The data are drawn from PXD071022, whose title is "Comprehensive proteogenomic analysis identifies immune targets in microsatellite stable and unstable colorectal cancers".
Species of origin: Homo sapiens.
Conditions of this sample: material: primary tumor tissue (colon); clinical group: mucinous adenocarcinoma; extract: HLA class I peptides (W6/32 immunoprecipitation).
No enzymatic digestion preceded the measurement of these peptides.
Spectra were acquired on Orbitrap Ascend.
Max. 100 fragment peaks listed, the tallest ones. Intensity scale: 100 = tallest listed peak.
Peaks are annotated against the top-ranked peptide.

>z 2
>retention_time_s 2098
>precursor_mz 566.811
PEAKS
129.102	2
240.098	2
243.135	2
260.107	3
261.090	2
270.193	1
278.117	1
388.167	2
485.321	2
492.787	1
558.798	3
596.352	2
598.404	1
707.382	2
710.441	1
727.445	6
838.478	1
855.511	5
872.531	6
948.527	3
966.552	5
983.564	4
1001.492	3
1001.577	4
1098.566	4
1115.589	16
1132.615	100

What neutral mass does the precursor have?
It comes to 1131.607 Da, via (m/z − 1.00728) × 2.

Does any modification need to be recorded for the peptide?
Negative.

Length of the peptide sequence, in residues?
9 residues.

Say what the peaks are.
y2-H2O (260.11), y2-NH3 (261.09), b2 (270.19), y2 (278.12), y3-H2O (388.17), b4 (485.32), b5 (598.40), b6 (727.45), b7-NH3 (838.48), b7 (855.51), b8 (983.56), prec (1132.62)

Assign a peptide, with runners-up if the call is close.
{"RISKLEQQM": 0.99}

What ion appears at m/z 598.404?
That peak, m/z 598.404, is b5: the first 5 residues (RISKL), charge 1+.

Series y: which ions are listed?
y2.

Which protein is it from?
Coronin-1C (CORO1C, Q9ULV4), residues 461 to 469.

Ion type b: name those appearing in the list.
b2, b4, b5, b6, b7 and b8.